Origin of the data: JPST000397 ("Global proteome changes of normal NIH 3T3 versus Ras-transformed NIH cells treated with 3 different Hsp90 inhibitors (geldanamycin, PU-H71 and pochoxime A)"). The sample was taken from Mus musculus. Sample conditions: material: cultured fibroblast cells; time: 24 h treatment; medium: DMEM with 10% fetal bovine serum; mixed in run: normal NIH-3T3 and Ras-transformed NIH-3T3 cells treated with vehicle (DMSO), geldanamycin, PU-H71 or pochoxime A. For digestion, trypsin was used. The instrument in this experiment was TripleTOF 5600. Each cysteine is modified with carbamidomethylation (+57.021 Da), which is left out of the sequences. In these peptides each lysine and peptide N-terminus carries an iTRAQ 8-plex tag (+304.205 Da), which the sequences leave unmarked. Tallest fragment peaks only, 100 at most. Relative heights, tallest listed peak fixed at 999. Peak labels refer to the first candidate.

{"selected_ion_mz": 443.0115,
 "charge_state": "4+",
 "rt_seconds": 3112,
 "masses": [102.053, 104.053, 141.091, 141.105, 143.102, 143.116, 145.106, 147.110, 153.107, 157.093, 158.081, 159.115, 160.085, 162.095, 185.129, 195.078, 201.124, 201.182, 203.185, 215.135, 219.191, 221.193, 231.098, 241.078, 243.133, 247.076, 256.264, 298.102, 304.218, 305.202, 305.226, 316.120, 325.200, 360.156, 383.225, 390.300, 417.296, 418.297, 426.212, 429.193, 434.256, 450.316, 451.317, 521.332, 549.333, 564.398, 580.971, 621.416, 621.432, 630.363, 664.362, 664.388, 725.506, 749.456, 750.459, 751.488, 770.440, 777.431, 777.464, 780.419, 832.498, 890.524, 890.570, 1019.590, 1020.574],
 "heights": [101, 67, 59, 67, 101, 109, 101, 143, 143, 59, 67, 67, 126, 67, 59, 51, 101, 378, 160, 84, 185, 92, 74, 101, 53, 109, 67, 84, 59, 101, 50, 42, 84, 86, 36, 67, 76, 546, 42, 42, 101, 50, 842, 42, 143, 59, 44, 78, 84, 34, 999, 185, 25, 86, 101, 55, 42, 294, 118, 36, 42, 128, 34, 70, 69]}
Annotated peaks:
664.362: b3
451.317: y1
418.297: b1
777.431: b4
549.333: b2
890.524: b5
102.053: Imm-E
750.459: y4
360.156: internal-MDL
621.416: y3
1019.590: b6
104.053: Imm-M
390.300: a1
564.398: y2
429.193: internal-LEEG
521.332: a2
Sequence: LMDLLEEGLK
Posterior probability: 0.99
Modified residues: only the fixed ones | Formula: C65[13C]14H137N17[15N]2O23S | Mass error: -5.5 ppm | Share of listed intensity explained: 47% | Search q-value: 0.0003 | Protein match: Arginine--tRNA ligase, cytoplasmic (Rars1, Q9D0I9) | Location: 462-471 | Measured neutral mass: 1768.017 Da | Residues whose order the peaks leave open: none